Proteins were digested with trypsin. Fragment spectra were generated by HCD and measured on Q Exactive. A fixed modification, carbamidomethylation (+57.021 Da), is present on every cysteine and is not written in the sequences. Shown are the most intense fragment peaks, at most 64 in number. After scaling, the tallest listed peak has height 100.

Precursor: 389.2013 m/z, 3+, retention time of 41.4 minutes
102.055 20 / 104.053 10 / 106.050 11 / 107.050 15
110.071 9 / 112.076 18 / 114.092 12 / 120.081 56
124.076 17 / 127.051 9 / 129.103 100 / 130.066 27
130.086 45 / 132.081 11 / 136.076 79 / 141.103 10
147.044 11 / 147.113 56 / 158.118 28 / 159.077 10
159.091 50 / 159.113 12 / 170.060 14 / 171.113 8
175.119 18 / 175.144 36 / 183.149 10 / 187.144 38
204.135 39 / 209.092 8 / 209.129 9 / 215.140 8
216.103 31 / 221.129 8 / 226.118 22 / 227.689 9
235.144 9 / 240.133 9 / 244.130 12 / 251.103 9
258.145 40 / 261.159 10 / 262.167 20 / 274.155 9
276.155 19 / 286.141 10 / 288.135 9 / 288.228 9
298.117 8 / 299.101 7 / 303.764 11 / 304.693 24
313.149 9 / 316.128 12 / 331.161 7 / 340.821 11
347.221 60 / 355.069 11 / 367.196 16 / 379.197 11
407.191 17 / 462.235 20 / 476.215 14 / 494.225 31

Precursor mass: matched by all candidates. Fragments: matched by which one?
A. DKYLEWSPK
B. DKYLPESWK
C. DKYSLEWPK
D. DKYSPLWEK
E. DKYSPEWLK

Selected: D, DKYSPLWEK. Matching b and y ions: 3 for A, 3 for B, 4 for C, 6 for D and 4 for E.

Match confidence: 0.99
Peak annotations: 147.113 = y1 | 276.155 = y2 | 462.235 = y3 | 244.130 = b2 | 407.191 = b3 | 494.225 = b4 | 129.103 = y1-18 | 130.086 = y1-17 | 258.145 = y2-18 | 130.066 = y2-17(2+) | 226.118 = b2-18 | 476.215 = b4-18 | 379.197 = a3 | 102.055 = E immonium | 136.076 = Y immonium | 159.091 = W immonium